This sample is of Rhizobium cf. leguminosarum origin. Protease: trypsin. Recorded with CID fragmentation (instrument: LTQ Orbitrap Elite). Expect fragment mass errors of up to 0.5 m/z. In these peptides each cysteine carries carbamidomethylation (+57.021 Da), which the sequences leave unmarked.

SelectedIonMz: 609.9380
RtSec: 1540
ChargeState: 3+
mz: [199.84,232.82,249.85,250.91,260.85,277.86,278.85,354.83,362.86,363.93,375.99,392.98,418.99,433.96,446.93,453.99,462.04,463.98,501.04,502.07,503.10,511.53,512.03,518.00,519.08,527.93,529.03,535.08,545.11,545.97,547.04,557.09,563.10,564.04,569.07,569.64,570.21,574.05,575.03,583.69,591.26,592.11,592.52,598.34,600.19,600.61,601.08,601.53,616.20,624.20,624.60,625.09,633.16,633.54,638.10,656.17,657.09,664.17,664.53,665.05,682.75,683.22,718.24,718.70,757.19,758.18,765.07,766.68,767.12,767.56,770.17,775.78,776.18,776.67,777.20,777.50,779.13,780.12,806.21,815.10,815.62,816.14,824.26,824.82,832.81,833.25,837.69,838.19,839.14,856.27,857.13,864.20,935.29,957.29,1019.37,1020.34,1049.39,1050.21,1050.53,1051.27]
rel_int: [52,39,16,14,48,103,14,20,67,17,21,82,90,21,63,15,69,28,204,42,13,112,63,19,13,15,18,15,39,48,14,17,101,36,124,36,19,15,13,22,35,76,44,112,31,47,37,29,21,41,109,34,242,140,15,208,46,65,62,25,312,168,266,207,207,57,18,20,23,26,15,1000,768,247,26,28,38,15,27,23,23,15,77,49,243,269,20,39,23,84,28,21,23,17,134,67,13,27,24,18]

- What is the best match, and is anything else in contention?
  YNDAVQDDKYDPDAAK, probability 99%

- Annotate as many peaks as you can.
  501.04 y5 | 616.20 y6 | 779.13 y7 | 569.07 y10^2 | 633.16 y11^2 | 682.75 y12^2 | 718.24 y13^2 | 775.78 y14^2 | 833.25 y15^2 | 277.86 b2 | 392.98 b3 | 463.98 b4 | 563.10 b5 | 806.21 b7 | 664.17 b11^2 | 375.99 b3-NH3 | 545.11 b5-H2O | 511.53 y9^2 or y14-H2O^3 | 624.60 y11-NH3^2 or y11-H2O^2 | 502.07 y5 M+1 | 564.04 b5 M+1 | 780.12 y7 M+1

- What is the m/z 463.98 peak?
  m/z: 463.98 | Ion: b4 | Description: the first 4 residues (YNDA), charge 1+